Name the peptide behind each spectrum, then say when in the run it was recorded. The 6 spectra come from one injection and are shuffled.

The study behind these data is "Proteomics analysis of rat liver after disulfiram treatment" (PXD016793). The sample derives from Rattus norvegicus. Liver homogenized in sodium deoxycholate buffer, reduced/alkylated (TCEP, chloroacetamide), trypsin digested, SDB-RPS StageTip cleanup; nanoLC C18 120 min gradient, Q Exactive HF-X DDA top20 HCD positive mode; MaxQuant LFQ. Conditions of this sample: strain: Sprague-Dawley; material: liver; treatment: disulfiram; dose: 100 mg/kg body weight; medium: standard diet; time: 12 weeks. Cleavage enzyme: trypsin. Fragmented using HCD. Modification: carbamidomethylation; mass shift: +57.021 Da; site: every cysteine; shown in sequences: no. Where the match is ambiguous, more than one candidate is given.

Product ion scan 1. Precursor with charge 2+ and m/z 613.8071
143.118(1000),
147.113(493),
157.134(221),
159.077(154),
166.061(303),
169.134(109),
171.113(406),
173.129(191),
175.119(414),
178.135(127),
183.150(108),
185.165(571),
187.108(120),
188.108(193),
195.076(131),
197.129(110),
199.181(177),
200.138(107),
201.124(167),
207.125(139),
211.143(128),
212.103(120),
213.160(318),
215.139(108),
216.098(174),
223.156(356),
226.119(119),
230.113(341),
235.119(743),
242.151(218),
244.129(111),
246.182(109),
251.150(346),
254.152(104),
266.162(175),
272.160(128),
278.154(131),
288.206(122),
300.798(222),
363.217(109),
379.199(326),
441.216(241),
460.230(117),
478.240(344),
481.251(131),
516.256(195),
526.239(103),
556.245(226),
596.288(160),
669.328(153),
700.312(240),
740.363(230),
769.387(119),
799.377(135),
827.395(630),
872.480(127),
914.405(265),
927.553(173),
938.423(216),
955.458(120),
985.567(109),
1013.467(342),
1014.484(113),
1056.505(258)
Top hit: GITQSALDYMK
Certainty: 99%
Peak assignments:
143.118(1000) (a2),
147.113(493) (y1),
157.134(221) (unknown),
159.077(154) (unknown),
166.061(303) (unknown),
169.134(109) (unknown),
171.113(406) (b2),
173.129(191) (unknown),
175.119(414) (unknown),
178.135(127) (unknown),
183.150(108) (unknown),
185.165(571) (unknown),
187.108(120) (unknown),
188.108(193) (unknown),
195.076(131) (unknown),
197.129(110) (unknown),
199.181(177) (unknown),
200.138(107) (unknown),
201.124(167) (unknown),
207.125(139) (unknown),
211.143(128) (unknown),
212.103(120) (unknown),
213.160(318) (unknown),
215.139(108) (unknown),
216.098(174) (unknown),
223.156(356) (unknown),
226.119(119) (unknown),
230.113(341) (unknown),
235.119(743) (unknown),
242.151(218) (unknown),
244.129(111) (unknown),
246.182(109) (unknown),
251.150(346) (unknown),
254.152(104) (b3-H2O),
266.162(175) (unknown),
272.160(128) (b3),
278.154(131) (y2),
288.206(122) (unknown),
300.798(222) (unknown),
363.217(109) (unknown),
379.199(326) (unknown),
441.216(241) (y3),
460.230(117) (unknown),
478.240(344) (unknown),
481.251(131) (unknown),
516.256(195) (unknown),
526.239(103) (unknown),
556.245(226) (y4),
596.288(160) (unknown),
669.328(153) (y5),
700.312(240) (unknown),
740.363(230) (y6),
769.387(119) (unknown),
799.377(135) (unknown),
827.395(630) (y7),
872.480(127) (unknown),
914.405(265) (unknown),
927.553(173) (unknown),
938.423(216) (y8-NH3),
955.458(120) (y8),
985.567(109) (unknown),
1013.467(342) (unknown),
1014.484(113) (unknown),
1056.505(258) (y9)
Elution time: 87.8 minutes

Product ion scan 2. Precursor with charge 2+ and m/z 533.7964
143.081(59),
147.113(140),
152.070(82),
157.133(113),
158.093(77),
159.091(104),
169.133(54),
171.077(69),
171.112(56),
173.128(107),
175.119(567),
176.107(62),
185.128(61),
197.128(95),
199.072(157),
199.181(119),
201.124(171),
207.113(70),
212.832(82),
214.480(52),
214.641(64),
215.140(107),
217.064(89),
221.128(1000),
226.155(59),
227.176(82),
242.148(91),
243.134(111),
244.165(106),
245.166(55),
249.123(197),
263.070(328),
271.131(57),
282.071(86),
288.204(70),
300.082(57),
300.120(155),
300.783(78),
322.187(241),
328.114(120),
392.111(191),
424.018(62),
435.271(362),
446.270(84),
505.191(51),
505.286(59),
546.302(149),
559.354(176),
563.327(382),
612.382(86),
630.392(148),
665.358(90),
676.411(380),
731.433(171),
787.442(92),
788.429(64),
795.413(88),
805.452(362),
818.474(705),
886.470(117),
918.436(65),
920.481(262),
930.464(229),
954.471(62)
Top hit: TFSTALSALR
Certainty: 99%
Peak assignments:
143.081(59) (unknown),
147.113(140) (unknown),
152.070(82) (unknown),
157.133(113) (unknown),
158.093(77) (y1-NH3),
159.091(104) (unknown),
169.133(54) (unknown),
171.077(69) (unknown),
171.112(56) (unknown),
173.128(107) (unknown),
175.119(567) (y1),
176.107(62) (unknown),
185.128(61) (unknown),
197.128(95) (unknown),
199.072(157) (unknown),
199.181(119) (unknown),
201.124(171) (unknown),
207.113(70) (unknown),
212.832(82) (unknown),
214.480(52) (unknown),
214.641(64) (unknown),
215.140(107) (unknown),
217.064(89) (unknown),
221.128(1000) (a2),
226.155(59) (unknown),
227.176(82) (unknown),
242.148(91) (unknown),
243.134(111) (unknown),
244.165(106) (unknown),
245.166(55) (unknown),
249.123(197) (b2),
263.070(328) (unknown),
271.131(57) (unknown),
282.071(86) (unknown),
288.204(70) (y2),
300.082(57) (unknown),
300.120(155) (unknown),
300.783(78) (unknown),
322.187(241) (unknown),
328.114(120) (unknown),
392.111(191) (unknown),
424.018(62) (unknown),
435.271(362) (unknown),
446.270(84) (y4),
505.191(51) (unknown),
505.286(59) (unknown),
546.302(149) (unknown),
559.354(176) (y5),
563.327(382) (unknown),
612.382(86) (y6-H2O),
630.392(148) (y6),
665.358(90) (unknown),
676.411(380) (unknown),
731.433(171) (y7),
787.442(92) (unknown),
788.429(64) (unknown),
795.413(88) (unknown),
805.452(362) (unknown),
818.474(705) (y8),
886.470(117) (unknown),
918.436(65) (unknown),
920.481(262) (unknown),
930.464(229) (unknown),
954.471(62) (unknown)
Another precursor seems to contribute: M[Oxidation]DELQLFR, charge 2, m/z 534.26; its peaks: b2 263.070, y2 322.187, b3 392.111, y3 435.271, b4 505.191, y4 563.327, y5 676.411, y6 805.452, y7 920.481
Elution time: 93.2 minutes

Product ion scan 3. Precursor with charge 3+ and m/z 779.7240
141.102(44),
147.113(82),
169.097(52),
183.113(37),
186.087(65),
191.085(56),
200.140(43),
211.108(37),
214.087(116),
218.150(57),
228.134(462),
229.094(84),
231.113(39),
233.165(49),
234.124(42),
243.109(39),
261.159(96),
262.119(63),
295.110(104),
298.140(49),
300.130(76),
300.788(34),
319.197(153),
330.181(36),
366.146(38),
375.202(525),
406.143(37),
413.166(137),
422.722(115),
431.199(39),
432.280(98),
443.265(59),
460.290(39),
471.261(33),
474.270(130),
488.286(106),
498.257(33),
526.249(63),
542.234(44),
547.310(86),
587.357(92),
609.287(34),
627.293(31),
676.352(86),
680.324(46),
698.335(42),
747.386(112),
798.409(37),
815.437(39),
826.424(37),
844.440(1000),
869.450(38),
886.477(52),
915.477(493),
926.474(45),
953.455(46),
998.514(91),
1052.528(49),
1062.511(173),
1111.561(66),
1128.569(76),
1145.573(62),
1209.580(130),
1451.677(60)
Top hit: INFLVNNAGGQFM[Oxidation]APAEDITAK
Certainty: 99%
Peak assignments:
141.102(44) (internal AP-CO),
147.113(82) (y1),
169.097(52) (internal AP),
183.113(37) (unknown),
186.087(65) (internal NA),
191.085(56) (unknown),
200.140(43) (a2),
211.108(37) (b2-NH3),
214.087(116) (unknown),
218.150(57) (y2),
228.134(462) (b2),
229.094(84) (internal NN),
231.113(39) (unknown),
233.165(49) (internal FL-CO),
234.124(42) (internal NF-CO),
243.109(39) (internal NAG),
261.159(96) (internal FL),
262.119(63) (internal NF),
295.110(104) (internal FM[Oxidation]),
298.140(49) (internal PAE),
300.130(76) (internal NNA),
300.788(34) (unknown),
319.197(153) (y3),
330.181(36) (unknown),
366.146(38) (internal FM[Oxidation]A),
375.202(525) (b3),
406.143(37) (unknown),
413.166(137) (internal PAED),
422.722(115) (y8(2+)),
431.199(39) (unknown),
432.280(98) (y4),
443.265(59) (unknown),
460.290(39) (a4),
471.261(33) (b4-NH3),
474.270(130) (internal NFLV),
488.286(106) (b4),
498.257(33) (unknown),
526.249(63) (internal PAEDI),
542.234(44) (unknown),
547.310(86) (y5),
587.357(92) (b5),
609.287(34) (unknown),
627.293(31) (internal PAEDIT),
676.352(86) (y6),
680.324(46) (unknown),
698.335(42) (unknown),
747.386(112) (y7),
798.409(37) (b7-NH3),
815.437(39) (b7),
826.424(37) (y8-H2O),
844.440(1000) (y8),
869.450(38) (b8-NH3),
886.477(52) (b8),
915.477(493) (y9),
926.474(45) (b9-NH3),
953.455(46) (unknown),
998.514(91) (y10-CH4SO),
1052.528(49) (unknown),
1062.511(173) (y10),
1111.561(66) (b11-NH3),
1128.569(76) (b11),
1145.573(62) (unknown),
1209.580(130) (y11),
1451.677(60) (y14)
Elution time: 122.0 minutes

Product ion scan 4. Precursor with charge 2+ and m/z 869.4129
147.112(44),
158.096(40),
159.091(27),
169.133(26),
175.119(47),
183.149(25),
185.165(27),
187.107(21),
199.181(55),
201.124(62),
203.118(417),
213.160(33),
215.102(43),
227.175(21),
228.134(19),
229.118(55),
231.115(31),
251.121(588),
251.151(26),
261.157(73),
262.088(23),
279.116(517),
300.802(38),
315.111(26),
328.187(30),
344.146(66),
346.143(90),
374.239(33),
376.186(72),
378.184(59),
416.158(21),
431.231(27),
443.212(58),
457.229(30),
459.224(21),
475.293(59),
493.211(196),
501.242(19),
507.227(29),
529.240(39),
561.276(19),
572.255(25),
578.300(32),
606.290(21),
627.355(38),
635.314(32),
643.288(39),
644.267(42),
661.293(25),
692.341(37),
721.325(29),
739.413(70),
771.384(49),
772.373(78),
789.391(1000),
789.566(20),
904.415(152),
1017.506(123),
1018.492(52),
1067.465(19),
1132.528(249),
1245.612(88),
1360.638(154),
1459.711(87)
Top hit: FMVDIDLDPGCTLNK
Certainty: 99%
Peak assignments:
147.112(44) (y1),
158.096(40) (unknown),
159.091(27) (unknown),
169.133(26) (unknown),
175.119(47) (unknown),
183.149(25) (unknown),
185.165(27) (unknown),
187.107(21) (internal VD-CO),
199.181(55) (unknown),
201.124(62) (internal DI-CO),
203.118(417) (unknown),
213.160(33) (unknown),
215.102(43) (internal VD),
227.175(21) (unknown),
228.134(19) (internal LN),
229.118(55) (internal DI),
231.115(31) (internal MV),
251.121(588) (a2),
251.151(26) (unknown),
261.157(73) (y2),
262.088(23) (unknown),
279.116(517) (b2),
300.802(38) (unknown),
315.111(26) (internal PGC),
328.187(30) (internal VDI),
344.146(66) (internal DID),
346.143(90) (internal MVD),
374.239(33) (y3),
376.186(72) (unknown),
378.184(59) (b3),
416.158(21) (internal PGCT),
431.231(27) (unknown),
443.212(58) (internal VDID),
457.229(30) (internal DIDL),
459.224(21) (internal MVDI),
475.293(59) (y4),
493.211(196) (b4),
501.242(19) (unknown),
507.227(29) (unknown),
529.240(39) (internal PGCTL),
561.276(19) (unknown),
572.255(25) (unknown),
578.300(32) (a5),
606.290(21) (b5),
627.355(38) (unknown),
635.314(32) (y5),
643.288(39) (internal PGCTLN),
644.267(42) (unknown),
661.293(25) (unknown),
692.341(37) (y6),
721.325(29) (b6),
739.413(70) (unknown),
771.384(49) (y7-H2O),
772.373(78) (y7-NH3),
789.391(1000) (y7),
789.566(20) (unknown),
904.415(152) (y8),
1017.506(123) (y9),
1018.492(52) (unknown),
1067.465(19) (unknown),
1132.528(249) (y10),
1245.612(88) (y11),
1360.638(154) (y12),
1459.711(87) (y13)
Elution time: 128.6 minutes

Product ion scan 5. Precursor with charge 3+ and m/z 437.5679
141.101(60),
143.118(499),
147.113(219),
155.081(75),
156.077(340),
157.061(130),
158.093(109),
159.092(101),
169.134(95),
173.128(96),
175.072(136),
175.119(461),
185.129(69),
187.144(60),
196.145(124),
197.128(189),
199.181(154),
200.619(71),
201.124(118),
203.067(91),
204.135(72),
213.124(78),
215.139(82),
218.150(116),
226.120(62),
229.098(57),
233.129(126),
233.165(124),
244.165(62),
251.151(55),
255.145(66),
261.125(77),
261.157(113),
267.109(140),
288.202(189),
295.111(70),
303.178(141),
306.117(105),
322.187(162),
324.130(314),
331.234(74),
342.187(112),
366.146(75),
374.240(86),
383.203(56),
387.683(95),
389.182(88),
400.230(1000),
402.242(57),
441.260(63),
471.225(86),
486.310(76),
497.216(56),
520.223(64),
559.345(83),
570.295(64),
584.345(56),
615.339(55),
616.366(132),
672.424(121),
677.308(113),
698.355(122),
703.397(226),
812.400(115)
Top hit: VPMLEQNVPGAR
Certainty: 99%
Peak assignments:
141.101(60) (unknown),
143.118(499) (unknown),
147.113(219) (unknown),
155.081(75) (unknown),
156.077(340) (unknown),
157.061(130) (unknown),
158.093(109) (y1-NH3),
159.092(101) (unknown),
169.134(95) (a2),
173.128(96) (unknown),
175.072(136) (unknown),
175.119(461) (y1),
185.129(69) (unknown),
187.144(60) (unknown),
196.145(124) (unknown),
197.128(189) (b2),
199.181(154) (unknown),
200.619(71) (y4(2+)),
201.124(118) (unknown),
203.067(91) (unknown),
204.135(72) (unknown),
213.124(78) (unknown),
215.139(82) (unknown),
218.150(116) (unknown),
226.120(62) (internal PGA),
229.098(57) (unknown),
233.129(126) (unknown),
233.165(124) (unknown),
244.165(62) (unknown),
251.151(55) (unknown),
255.145(66) (unknown),
261.125(77) (unknown),
261.157(113) (unknown),
267.109(140) (unknown),
288.202(189) (unknown),
295.111(70) (unknown),
303.178(141) (y3),
306.117(105) (unknown),
322.187(162) (unknown),
324.130(314) (unknown),
331.234(74) (unknown),
342.187(112) (internal PML),
366.146(75) (unknown),
374.240(86) (unknown),
383.203(56) (y4-NH3),
387.683(95) (unknown),
389.182(88) (unknown),
400.230(1000) (y4),
402.242(57) (unknown),
441.260(63) (unknown),
471.225(86) (internal PMLE),
486.310(76) (unknown),
497.216(56) (unknown),
520.223(64) (unknown),
559.345(83) (unknown),
570.295(64) (b5),
584.345(56) (unknown),
615.339(55) (unknown),
616.366(132) (unknown),
672.424(121) (unknown),
677.308(113) (unknown),
698.355(122) (b6),
703.397(226) (unknown),
812.400(115) (b7)
Elution time: 79.1 minutes

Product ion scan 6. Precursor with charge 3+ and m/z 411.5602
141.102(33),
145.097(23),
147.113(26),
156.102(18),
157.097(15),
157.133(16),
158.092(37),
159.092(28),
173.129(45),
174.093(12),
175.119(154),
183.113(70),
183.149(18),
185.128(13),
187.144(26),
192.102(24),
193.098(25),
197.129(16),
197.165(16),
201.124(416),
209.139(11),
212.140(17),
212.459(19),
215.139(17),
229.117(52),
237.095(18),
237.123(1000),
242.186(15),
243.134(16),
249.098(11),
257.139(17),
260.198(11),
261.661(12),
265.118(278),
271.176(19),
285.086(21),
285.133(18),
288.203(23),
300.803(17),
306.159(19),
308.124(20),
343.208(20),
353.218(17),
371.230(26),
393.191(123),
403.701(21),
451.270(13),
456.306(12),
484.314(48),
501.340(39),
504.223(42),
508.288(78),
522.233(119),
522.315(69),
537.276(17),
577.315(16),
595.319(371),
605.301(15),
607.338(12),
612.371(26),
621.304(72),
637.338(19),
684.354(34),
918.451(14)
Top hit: KLELQVESMR
Certainty: 99%
Peak assignments:
141.102(33) (unknown),
145.097(23) (unknown),
147.113(26) (unknown),
156.102(18) (unknown),
157.097(15) (unknown),
157.133(16) (unknown),
158.092(37) (y1-NH3),
159.092(28) (unknown),
173.129(45) (unknown),
174.093(12) (unknown),
175.119(154) (y1),
183.113(70) (unknown),
183.149(18) (unknown),
185.128(13) (unknown),
187.144(26) (unknown),
192.102(24) (unknown),
193.098(25) (unknown),
197.129(16) (unknown),
197.165(16) (unknown),
201.124(416) (unknown),
209.139(11) (unknown),
212.140(17) (unknown),
212.459(19) (unknown),
215.139(17) (unknown),
229.117(52) (unknown),
237.095(18) (unknown),
237.123(1000) (unknown),
242.186(15) (b2),
243.134(16) (unknown),
249.098(11) (unknown),
257.139(17) (unknown),
260.198(11) (unknown),
261.661(12) (unknown),
265.118(278) (unknown),
271.176(19) (unknown),
285.086(21) (unknown),
285.133(18) (unknown),
288.203(23) (unknown),
300.803(17) (unknown),
306.159(19) (y2),
308.124(20) (unknown),
343.208(20) (unknown),
353.218(17) (b3-H2O),
371.230(26) (b3),
393.191(123) (y3),
403.701(21) (unknown),
451.270(13) (unknown),
456.306(12) (unknown),
484.314(48) (b4),
501.340(39) (unknown),
504.223(42) (y4-H2O),
508.288(78) (unknown),
522.233(119) (y4),
522.315(69) (unknown),
537.276(17) (unknown),
577.315(16) (unknown),
595.319(371) (unknown),
605.301(15) (unknown),
607.338(12) (unknown),
612.371(26) (b5),
621.304(72) (y5),
637.338(19) (unknown),
684.354(34) (unknown),
918.451(14) (unknown)
Elution time: 70.9 minutes